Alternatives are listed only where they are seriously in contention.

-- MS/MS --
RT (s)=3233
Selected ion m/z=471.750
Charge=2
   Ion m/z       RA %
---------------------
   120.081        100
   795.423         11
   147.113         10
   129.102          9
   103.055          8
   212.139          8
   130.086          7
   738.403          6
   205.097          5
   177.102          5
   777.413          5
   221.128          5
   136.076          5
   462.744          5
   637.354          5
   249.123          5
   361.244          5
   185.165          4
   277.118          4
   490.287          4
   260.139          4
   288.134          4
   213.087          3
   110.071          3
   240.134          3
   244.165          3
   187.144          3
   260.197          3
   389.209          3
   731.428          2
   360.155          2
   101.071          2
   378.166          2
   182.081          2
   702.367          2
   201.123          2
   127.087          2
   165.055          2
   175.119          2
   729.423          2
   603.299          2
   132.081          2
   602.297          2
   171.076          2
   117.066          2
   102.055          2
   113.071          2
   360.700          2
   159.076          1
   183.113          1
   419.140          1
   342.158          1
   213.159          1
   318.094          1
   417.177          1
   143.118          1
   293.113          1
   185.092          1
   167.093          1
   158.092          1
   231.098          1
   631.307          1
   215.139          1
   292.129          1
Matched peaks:
ion	m/z
y1+	147.113
y2+	260.197
y3+	361.244
y4+	490.287
y5+	637.354
y6+	738.403
y7+	795.423
b2+	205.097
y1-H2O+	129.102
y1-NH3+	130.086
y6-H2O++	360.700
y7-H2O+	777.413
y7-H2O++	389.209
b3-H2O+	288.134
a2+	177.102
parent-H2O++	462.744
int(GT)	159.076
int(TL-CO)	187.144
int(ET-H2O)	213.087
int(TL)	215.139
int(TF-CO)	221.128
int(ET)	231.098
int(TF)	249.123
int(FE)	277.118
int(TFE-H2O)	360.155
int(TFE)	378.166
imm E	102.055
imm F	120.081
Proposed peptide: FGTFETLK, 99%
PTMs: none; Monoisotopic mass: 941.4858 Da; Cleavages seen: 7 of 7; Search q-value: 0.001; Source protein: Citrate transport protein (Bm13760, A0A0I9N888); Residues: 111-118; Observed mass: 941.485 Da

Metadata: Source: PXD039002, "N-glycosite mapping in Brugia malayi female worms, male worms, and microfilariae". The sample was taken from Brugia malayi. The sample: material: microfilariae; time: microfilariae; treatment: PNGase F deglycosylation in 18O water; extract: total tryptic peptides (no enrichment). Proteins were cut into peptides with trypsin. The spectra come from Q Exactive, and fragmentation was by HCD.